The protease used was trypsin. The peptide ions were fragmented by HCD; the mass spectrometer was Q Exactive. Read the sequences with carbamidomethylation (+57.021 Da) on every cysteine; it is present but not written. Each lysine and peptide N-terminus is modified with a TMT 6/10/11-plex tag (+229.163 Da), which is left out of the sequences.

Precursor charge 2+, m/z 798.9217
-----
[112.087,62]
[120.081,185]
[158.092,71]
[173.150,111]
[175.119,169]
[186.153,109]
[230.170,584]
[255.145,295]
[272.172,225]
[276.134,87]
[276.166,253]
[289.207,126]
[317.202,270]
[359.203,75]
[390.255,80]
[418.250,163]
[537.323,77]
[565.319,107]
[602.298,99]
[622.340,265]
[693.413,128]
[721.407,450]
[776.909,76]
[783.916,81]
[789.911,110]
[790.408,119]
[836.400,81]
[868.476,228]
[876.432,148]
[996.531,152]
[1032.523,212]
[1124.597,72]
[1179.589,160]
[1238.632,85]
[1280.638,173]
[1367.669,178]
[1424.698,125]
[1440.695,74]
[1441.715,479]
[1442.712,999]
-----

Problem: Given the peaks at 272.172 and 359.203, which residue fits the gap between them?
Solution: A residue mass of 87.032, that of serine (S), matches the observed gap of 87.031.

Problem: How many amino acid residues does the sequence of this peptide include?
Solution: Residue count: 12.

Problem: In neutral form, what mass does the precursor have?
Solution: 1595.829 Da, from (m/z − 1.00728) × 2.

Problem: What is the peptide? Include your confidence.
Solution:
1) STFGVFQQNSPR - confident, 99%

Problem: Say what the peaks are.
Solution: R-NH3 immonium (112.087), F immonium (120.081), y1-NH3+ (158.092), y1+ (175.119), tag ion (230.170), y2-NH3+ (255.145), y2+ (272.172), internal FQ (276.134), a1+ (289.207), b1+ (317.202), y3+ (359.203), a2+ (390.255), b2+ (418.250), a3+ (537.323), b3+ (565.319), b4+ (622.340), a5+ (693.413), b5+ (721.407), precursor-H2O++ (789.911), precursor-NH3++ (790.408), b6+ (868.476), y7+ (876.432), b7+ (996.531), y9+ (1032.523), b8+ (1124.597), y10+ (1179.589), b9+ (1238.632), y11+ (1280.638)